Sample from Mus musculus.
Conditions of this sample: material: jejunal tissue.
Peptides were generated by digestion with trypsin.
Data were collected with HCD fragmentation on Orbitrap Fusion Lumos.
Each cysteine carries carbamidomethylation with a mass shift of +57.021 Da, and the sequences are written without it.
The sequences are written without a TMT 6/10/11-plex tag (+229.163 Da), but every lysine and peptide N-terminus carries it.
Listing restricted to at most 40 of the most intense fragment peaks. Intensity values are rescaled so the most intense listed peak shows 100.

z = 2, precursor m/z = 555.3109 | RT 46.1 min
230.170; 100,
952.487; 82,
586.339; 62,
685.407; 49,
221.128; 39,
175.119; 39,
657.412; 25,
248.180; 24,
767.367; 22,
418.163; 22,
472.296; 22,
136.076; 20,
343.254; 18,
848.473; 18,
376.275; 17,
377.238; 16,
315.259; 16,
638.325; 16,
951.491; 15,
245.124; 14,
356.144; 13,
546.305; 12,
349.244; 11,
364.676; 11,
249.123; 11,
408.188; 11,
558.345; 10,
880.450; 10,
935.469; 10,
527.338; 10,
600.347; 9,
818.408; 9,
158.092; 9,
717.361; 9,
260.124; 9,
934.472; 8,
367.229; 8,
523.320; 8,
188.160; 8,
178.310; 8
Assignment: IENVYSR (99%)
Molecular formula: C46[13C]4H81N12[15N]O15
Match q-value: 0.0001
Source protein: Long-chain-fatty-acid--CoA ligase 5 (Acsl5, Q8JZR0)
Residues whose order the peaks leave open: none
Fragment annotation:
mz,ion
136.076,imm. Y
158.092,y1-NH3
175.119,y1
230.170,intact tag
245.124,y2-NH3
315.259,a1
343.254,b1
408.188,y3-NH3
472.296,b2
546.305,parent-H2O^2+
558.345,a3
586.339,b3
638.325,y5
657.412,a4
685.407,b4
767.367,y6
848.473,b5